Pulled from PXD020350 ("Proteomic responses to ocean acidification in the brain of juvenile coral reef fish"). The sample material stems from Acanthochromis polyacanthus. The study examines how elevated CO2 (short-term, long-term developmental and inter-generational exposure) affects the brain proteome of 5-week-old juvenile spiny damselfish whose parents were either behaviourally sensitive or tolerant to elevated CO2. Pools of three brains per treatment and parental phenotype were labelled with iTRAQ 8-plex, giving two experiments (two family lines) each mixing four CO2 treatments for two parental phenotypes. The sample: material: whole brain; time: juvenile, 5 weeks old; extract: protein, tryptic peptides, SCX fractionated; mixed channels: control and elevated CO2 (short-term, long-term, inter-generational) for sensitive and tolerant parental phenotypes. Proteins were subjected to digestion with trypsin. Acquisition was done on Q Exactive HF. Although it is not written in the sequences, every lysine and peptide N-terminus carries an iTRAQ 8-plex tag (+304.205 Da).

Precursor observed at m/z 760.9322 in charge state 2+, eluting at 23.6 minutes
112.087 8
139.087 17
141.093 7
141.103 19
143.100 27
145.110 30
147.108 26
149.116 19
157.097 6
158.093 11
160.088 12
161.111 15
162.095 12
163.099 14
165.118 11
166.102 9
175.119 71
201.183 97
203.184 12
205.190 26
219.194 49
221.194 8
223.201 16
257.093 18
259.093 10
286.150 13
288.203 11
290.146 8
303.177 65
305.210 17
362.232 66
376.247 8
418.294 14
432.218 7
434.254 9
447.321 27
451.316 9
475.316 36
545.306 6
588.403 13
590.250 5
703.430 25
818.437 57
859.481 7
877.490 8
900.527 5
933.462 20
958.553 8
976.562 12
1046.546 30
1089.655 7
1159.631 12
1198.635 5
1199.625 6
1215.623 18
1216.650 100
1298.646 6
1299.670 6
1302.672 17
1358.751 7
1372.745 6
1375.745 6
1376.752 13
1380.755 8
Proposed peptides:
1. GIIDSSVIEQR | confident
Modifications: only the fixed ones
Formula: C58[13C]7H113N18[15N]O22
Calculated mass: 1519.8513 Da
Precursor mass error: -0.9 ppm
Bond coverage: 9 of 10
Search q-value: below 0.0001
Precursor neutral mass: 1519.850 Da
Peak assignments: 112.087: imm R-NH3, 158.093: y1-NH3, 175.119: y1, 286.150: y2-NH3, 303.177: y2, 305.210: whole tag, 362.232: b1, 432.218: y3, 447.321: a2, 475.316: b2, 545.306: y4, 588.403: b3, 703.430: b4, 818.437: y7, 859.481: b6-H2O, 877.490: b6, 933.462: y8, 958.553: b7-H2O, 976.562: b7, 1046.546: y9, 1089.655: b8, 1159.631: y10